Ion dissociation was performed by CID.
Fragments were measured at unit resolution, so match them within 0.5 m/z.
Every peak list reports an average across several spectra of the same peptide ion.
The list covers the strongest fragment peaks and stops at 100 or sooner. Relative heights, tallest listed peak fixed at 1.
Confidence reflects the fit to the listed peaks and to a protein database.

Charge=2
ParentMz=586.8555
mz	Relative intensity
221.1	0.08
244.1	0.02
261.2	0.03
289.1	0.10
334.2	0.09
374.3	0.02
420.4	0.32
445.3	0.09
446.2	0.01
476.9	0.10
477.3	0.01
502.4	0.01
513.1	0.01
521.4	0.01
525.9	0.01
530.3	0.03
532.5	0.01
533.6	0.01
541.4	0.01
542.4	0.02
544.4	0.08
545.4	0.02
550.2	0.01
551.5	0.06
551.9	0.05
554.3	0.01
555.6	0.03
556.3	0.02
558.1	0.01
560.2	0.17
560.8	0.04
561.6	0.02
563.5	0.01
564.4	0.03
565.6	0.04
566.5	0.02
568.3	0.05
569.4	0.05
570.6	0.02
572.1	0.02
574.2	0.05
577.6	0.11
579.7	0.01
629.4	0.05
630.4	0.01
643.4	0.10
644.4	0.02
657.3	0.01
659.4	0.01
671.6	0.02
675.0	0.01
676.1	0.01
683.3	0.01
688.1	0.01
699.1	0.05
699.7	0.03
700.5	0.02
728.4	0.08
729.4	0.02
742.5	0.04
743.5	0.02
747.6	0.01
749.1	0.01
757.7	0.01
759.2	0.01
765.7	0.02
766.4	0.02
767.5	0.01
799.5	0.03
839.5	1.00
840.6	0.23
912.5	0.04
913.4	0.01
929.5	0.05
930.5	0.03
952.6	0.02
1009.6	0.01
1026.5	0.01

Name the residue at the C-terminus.
K, that is, lysine.

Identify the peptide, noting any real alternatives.
YGLPVVVAINK
Confidence: 0.99

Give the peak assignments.
221.1 → b2
261.2 → y2
334.2 → b3
374.3 → y3
420.4 → y8^2
445.3 → y4
446.2 → y4 M+1
476.9 → y9^2
530.3 → b5
544.4 → y5
545.4 → y5 M+1
577.6 → prec-H2O^2
629.4 → b6
630.4 → b6 M+1
643.4 → y6
644.4 → y6 M+1
728.4 → b7
729.4 → b7 M+1
742.5 → y7
743.5 → y7 M+1
799.5 → b8
839.5 → y8
840.6 → y8 M+1
912.5 → b9
913.4 → b9 M+1
952.6 → y9

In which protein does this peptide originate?
C-1-tetrahydrofolate synthase, cytoplasmic (SPBC839.16, Q8WZJ7), residues 750 to 760.

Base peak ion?
m/z 839.5, ion y8, the last 8 residues (PVVVAINK), charge 1+.

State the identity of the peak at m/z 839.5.
m/z 839.5: y8, the last 8 residues (PVVVAINK), charge 1+.

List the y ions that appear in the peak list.
y2, y3, y4, y5, y6, y7, y8 and y9.